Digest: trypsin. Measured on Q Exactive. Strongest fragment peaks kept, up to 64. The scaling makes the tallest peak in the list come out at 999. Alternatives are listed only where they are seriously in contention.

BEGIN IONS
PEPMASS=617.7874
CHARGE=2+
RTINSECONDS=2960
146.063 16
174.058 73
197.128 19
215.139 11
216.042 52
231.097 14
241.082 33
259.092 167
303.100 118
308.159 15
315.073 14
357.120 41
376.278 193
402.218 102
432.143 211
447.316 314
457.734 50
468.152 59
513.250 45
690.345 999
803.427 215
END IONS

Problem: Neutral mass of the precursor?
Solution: Evaluating 2 × (m/z − 1.00728) gives 1233.560 Da.

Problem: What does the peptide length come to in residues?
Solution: Peptide length = 7 residues.

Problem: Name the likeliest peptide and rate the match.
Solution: (ac)-MEEIY(ph)AK(tmt), probability 0.99

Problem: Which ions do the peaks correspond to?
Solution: {"a1+": 146.06, "b1+": 174.06, "Y(ph) immonium": 216.04, "int. EE-CO": 231.10, "int. EE-H2O": 241.08, "int. EE": 259.09, "b2+": 303.10, "int. Y(ph)A": 315.07, "int. IY(ph)": 357.12, "y1+": 376.28, "y4++": 402.22, "b3+": 432.14, "y2+": 447.32, "y5-H2O++": 457.73, "y3+": 690.35, "y4+": 803.43}

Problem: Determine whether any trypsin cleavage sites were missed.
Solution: None were missed.

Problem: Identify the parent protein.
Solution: Nucleoporin Nup43 (NUP43, Q8NFH3), residues 1 to 7.

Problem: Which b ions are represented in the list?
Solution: b1, b2 and b3.

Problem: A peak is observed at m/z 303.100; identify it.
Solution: The signal at m/z 303.100 corresponds to b2+, namely the first 2 residues (ME), charge 1+.